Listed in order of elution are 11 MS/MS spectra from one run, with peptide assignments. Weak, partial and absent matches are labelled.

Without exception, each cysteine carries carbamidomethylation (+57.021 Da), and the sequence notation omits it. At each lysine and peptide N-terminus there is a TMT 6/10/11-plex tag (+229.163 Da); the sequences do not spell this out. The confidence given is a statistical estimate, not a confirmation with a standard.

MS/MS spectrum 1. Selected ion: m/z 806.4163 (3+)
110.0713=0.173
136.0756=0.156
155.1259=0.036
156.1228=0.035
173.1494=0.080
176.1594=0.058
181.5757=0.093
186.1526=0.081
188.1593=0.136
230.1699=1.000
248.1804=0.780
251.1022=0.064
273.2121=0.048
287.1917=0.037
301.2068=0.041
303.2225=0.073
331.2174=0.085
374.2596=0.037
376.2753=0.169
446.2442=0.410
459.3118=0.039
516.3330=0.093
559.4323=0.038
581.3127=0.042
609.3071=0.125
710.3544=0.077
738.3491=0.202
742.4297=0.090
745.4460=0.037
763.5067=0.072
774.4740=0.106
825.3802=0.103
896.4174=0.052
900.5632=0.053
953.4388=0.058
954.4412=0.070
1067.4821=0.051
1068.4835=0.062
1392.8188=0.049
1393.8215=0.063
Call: no peptide assigned

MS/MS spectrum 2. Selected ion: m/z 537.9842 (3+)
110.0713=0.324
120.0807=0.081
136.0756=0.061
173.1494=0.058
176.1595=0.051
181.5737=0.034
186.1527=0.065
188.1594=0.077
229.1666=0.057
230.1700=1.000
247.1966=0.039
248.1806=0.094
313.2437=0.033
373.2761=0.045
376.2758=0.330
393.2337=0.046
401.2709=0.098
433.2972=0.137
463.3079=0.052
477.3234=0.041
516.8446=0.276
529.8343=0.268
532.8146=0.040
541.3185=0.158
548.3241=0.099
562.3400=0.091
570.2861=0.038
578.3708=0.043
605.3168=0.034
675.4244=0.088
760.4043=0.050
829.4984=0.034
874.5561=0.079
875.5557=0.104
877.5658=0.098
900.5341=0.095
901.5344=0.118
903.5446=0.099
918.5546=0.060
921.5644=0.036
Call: no peptide assigned

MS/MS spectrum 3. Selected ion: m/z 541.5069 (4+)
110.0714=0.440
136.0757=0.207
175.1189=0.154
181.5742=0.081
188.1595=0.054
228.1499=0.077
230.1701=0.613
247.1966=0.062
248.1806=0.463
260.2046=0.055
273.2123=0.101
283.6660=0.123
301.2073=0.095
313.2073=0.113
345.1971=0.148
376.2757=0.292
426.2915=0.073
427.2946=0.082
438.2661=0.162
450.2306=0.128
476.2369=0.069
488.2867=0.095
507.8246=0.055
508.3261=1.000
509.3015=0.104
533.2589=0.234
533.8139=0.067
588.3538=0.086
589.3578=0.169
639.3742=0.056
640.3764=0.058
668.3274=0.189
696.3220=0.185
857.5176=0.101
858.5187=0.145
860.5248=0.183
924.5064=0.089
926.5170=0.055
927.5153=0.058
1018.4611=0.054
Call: no confident match

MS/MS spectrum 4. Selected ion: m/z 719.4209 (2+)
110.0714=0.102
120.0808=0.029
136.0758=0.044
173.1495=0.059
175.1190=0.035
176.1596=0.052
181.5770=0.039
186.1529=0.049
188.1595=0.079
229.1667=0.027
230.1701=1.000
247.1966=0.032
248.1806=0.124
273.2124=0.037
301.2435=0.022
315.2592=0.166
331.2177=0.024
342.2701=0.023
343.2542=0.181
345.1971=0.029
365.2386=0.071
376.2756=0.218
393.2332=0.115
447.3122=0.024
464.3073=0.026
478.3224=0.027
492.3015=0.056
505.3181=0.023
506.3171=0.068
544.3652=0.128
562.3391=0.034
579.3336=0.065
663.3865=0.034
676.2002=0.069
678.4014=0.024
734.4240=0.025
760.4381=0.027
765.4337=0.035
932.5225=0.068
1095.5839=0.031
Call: YVSVSEPAK
Assignment confidence: very likely
Molecular formula: C60[13C]8H110N12[15N]2O19
Cleavages seen: 8 of 8
Peak assignments:
mz,ion
376.2756,y1
447.3122,y2
544.3652,y3
760.4381,y5
393.2332,b1
492.3015,b2
579.3336,b3
678.4014,b4
765.4337,b5
365.2386,a1
464.3073,a2
136.0758,Imm-Y
230.1701,intact tag

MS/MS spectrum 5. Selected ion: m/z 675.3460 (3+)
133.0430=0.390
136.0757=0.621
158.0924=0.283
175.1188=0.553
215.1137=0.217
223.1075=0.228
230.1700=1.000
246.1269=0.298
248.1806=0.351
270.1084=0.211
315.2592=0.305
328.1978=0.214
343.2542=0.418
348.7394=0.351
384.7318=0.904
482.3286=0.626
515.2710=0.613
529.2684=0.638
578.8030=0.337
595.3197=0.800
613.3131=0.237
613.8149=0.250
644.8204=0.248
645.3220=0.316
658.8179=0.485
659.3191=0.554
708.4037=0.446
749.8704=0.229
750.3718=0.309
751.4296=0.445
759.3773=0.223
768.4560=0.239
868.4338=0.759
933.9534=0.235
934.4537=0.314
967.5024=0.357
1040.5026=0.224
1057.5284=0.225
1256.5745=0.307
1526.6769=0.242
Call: unknown

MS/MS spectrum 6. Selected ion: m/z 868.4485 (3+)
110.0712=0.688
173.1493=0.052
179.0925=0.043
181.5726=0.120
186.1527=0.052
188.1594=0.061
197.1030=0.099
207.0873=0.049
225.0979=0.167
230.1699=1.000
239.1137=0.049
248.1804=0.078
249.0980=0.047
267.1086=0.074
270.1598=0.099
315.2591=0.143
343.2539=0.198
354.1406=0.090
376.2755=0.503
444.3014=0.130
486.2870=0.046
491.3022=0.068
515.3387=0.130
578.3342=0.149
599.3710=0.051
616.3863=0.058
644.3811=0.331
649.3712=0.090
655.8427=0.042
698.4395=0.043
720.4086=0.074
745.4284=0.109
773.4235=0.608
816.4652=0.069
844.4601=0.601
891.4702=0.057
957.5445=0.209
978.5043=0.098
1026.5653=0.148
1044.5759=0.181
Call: unidentified

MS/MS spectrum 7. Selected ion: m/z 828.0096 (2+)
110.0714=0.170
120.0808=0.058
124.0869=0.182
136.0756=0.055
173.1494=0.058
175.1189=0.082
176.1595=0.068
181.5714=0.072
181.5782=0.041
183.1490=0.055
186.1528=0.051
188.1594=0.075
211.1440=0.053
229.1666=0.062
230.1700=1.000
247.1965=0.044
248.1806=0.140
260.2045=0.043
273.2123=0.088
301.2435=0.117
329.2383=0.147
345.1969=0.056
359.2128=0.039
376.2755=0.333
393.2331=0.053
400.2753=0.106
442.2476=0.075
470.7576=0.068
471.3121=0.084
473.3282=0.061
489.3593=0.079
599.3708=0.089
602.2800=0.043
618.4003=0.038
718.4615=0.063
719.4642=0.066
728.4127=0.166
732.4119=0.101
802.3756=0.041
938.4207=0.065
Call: VAAQEVPIEIK
Assignment confidence: very likely
Molecular formula: C70[13C]8H133N15[15N]2O21
Cleavages seen: 8 of 10
Peak assignments:
mz,ion
376.2755,y1
489.3593,y2
618.4003,y3
329.2383,b1
400.2753,b2
471.3121,b3
599.3708,b4
728.4127,b5
301.2435,a1
230.1700,intact tag

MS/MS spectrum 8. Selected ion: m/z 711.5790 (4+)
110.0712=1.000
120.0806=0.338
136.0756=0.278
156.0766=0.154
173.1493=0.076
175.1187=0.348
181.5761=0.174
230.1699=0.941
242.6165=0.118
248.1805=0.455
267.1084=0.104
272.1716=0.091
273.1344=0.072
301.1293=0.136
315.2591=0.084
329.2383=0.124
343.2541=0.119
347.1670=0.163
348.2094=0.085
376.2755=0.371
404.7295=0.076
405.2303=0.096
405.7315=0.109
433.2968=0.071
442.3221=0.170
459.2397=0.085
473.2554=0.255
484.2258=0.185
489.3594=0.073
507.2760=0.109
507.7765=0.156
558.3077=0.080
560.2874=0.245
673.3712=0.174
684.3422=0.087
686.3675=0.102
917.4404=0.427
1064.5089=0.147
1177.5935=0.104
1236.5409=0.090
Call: unassigned

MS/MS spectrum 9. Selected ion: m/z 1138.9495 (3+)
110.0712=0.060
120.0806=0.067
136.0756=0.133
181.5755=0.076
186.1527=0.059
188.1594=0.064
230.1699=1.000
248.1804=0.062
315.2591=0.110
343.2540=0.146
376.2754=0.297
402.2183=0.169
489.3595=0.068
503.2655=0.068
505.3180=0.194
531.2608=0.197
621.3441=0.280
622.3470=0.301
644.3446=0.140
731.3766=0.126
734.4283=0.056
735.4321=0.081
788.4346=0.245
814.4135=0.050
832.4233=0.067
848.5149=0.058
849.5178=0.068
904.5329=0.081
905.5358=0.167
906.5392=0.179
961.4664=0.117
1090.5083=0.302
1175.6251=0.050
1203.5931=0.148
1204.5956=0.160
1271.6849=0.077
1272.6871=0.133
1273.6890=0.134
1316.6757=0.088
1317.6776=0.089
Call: unknown

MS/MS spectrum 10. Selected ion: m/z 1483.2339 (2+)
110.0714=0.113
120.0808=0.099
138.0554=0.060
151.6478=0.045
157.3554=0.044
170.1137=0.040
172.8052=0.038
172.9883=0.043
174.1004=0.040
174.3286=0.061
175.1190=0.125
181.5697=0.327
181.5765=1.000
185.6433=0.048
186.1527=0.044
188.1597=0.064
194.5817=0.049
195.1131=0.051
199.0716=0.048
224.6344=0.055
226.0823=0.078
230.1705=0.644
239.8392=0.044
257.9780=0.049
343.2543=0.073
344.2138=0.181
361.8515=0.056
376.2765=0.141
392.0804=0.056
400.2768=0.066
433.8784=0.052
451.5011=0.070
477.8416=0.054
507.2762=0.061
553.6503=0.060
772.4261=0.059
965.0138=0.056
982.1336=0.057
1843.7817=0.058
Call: unknown

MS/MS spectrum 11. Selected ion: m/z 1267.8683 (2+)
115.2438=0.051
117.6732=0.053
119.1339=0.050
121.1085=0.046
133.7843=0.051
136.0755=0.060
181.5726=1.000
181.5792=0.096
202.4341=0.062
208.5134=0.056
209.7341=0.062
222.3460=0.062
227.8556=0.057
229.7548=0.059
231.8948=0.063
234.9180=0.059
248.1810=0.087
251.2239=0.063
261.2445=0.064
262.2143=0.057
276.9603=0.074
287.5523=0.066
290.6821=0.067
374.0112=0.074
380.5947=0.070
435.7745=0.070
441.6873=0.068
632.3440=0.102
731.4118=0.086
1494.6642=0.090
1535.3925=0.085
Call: unassigned

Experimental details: The sample was taken from Mus musculus. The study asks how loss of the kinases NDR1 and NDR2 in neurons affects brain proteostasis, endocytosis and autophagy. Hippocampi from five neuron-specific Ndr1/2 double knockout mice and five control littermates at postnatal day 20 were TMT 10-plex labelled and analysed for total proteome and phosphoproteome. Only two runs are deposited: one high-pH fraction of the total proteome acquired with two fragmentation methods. The sample: strain: C57BL/6J background; material: hippocampus; time: postnatal day 20; extract: total proteome (phospho-enrichment flow-through), high-pH reversed-phase fraction; tmt mix: 5 control and 5 Ndr1/2 double knockout hippocampi; fraction: high-pH fraction 4. Proteins were cut into peptides with trypsin. Instrument used: Orbitrap Eclipse. Fragmentation used: HCD.